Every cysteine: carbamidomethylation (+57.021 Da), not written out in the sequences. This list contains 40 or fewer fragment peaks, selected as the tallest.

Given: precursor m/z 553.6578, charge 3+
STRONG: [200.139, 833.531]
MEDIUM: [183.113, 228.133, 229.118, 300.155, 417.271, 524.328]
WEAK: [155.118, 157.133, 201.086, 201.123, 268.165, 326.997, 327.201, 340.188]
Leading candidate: NLVEALADPLVHLVR
ID confidence: very likely, 90%
Chemical formula: C75H127N21O21 | Matched intensity: 80% | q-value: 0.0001 | Protein match: Chemotaxis protein CheA (PA1458, G3XCT6) | Location: 468-482 | Neutral mass: 1657.952 Da | Stretches of unproven order: N1-L2, E4-D8, P9-V11, H12-R15
Ion assignments: y4 524.33, y7 833.53, y7(2+) 417.27, b2 228.13, b3 327.20, a2 200.14, int. EA 201.09, int. VE-CO 201.12, int. VE 229.12, int. VEA 300.16

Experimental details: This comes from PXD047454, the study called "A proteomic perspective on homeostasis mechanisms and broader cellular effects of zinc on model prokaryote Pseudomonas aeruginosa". The biological material was derived from Pseudomonas aeruginosa PAO1. Conditions of this sample: material: cells; medium: M9 minimal medium; time: 16 h (mid-log phase). The peptides result from digestion with trypsin. The peptides were measured on Q Exactive.